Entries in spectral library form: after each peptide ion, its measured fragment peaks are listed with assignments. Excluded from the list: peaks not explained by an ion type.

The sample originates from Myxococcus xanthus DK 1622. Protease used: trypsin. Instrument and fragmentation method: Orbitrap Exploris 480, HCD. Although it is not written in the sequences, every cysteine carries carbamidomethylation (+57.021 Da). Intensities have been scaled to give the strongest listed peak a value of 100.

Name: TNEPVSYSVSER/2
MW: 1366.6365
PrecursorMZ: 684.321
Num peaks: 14
317.147 7 a3+
328.114 16 b3-NH3+
345.141 33 b3+
391.192 9 y3+
473.236 11 y4-NH3+
490.253 19 y4+
503.253 9 y9-H2O++
512.260 25 y9++
577.295 22 y5+
740.360 15 y6+
827.388 42 y7+
926.457 16 y8+
1023.511 100 y9+
1152.550 16 y10+
Reliability: 0.90

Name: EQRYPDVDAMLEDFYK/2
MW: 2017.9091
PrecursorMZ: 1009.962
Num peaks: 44
310.176 39 y2+
358.163 12 int(LED)
414.212 12 b3+
457.244 36 y3+
502.225 4 b8++
537.748 12 b9++
572.270 20 y4+
577.271 9 b4+
594.273 4 b10-H2O++
603.268 11 b10++
659.807 9 b11++
701.312 16 y5+
724.335 5 b12++
781.838 15 b13++
789.352 32 b6+
814.396 10 y6+
855.383 5 b14++
888.414 7 b7+
936.442 4 y15-H2O++
936.929 7 y15-NH3++
945.437 31 y7+
985.438 6 b8-H2O+
986.437 6 b8-NH3+
1000.959 62 parent-H2O++
1001.457 100 parent-NH3++
1003.448 36 b8+
1016.476 25 y8+
1074.487 11 b9+
1131.511 5 y9+
1187.517 4 b10-H2O+
1188.506 4 b10-NH3+
1205.532 19 b10+
1230.569 16 y10+
1290.620 4 a11+
1300.598 4 b11-H2O+
1318.603 13 b11+
1442.651 12 y12+
1447.666 17 b12+
1545.658 4 b13-NH3+
1562.675 44 b13+
1605.736 6 y13+
1692.729 4 b14-NH3+
1709.767 18 b14+
1872.780 11 b15+
Reliability: 0.98

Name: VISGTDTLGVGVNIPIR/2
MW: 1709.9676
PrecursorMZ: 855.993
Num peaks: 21
325.184 8 int(NIP)
385.254 45 y3+
612.385 14 y5+
656.333 12 b7-H2O+
674.338 15 b7+
711.448 10 y6+
741.414 12 y15-NH3++
768.470 89 y7+
826.431 8 b9-H2O+
867.540 19 y8+
924.563 100 y9+
943.511 9 b10+
944.521 10 b10+ isotope
945.518 11 b10+ 2nd isotope
1000.528 10 b11+
1037.638 31 y10+
1138.682 21 y11+
1253.725 21 y12+
1354.791 8 y13+
1411.793 9 y14+
1498.802 45 y15+
Reliability: 0.99